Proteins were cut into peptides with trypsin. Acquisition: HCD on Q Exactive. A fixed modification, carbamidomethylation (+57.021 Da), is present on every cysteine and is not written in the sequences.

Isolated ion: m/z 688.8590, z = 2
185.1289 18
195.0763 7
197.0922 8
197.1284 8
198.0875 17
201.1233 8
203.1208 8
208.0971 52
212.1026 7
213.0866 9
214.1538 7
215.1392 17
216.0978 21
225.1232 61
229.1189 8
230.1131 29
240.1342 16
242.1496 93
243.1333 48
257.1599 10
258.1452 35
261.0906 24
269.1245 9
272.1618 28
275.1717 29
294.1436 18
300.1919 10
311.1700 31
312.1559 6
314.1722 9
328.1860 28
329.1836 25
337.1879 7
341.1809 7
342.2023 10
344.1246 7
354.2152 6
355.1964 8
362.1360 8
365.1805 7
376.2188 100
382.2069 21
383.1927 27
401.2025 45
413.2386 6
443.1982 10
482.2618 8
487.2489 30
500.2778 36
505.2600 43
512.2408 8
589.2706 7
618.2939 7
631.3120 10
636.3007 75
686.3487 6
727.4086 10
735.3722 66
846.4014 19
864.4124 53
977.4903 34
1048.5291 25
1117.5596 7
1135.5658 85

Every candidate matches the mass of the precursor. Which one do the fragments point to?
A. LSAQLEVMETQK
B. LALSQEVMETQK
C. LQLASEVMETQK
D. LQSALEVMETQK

LQSALEVMETQK, candidate D.

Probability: 0.99
Fragment ions: 185.1289 internal-AL; 198.0875 internal-QS-H2O; 201.1233 internal-EV-CO; 212.1026 internal-TQ-H2O; 214.1538 a2; 215.1392 internal-LE-CO; 216.0978 internal-QS; 225.1232 b2-NH3; 229.1189 internal-EV; 230.1131 internal-TQ; 242.1496 b2; 243.1333 internal-LE; 257.1599 y2-H2O; 258.1452 y2-NH3; 261.0906 internal-ME; 272.1618 internal-SAL; 275.1717 y2; 311.1700 b3-H2O; 312.1559 b3-NH3; 314.1722 internal-ALE; 329.1836 b3; 342.2023 internal-LEV; 344.1246 internal-MET-H2O; 362.1360 internal-MET; 376.2188 y3; 382.2069 b4-H2O; 383.1927 b4-NH3; 401.2025 internal-SALE; 413.2386 internal-ALEV; 487.2489 y4-H2O; 505.2600 y4; 618.2939 y5-H2O; 636.3007 y5; 735.3722 y6; 846.4014 y7-H2O; 864.4124 y7; 977.4903 y8; 1048.5291 y9; 1117.5596 y10-H2O; 1135.5658 y10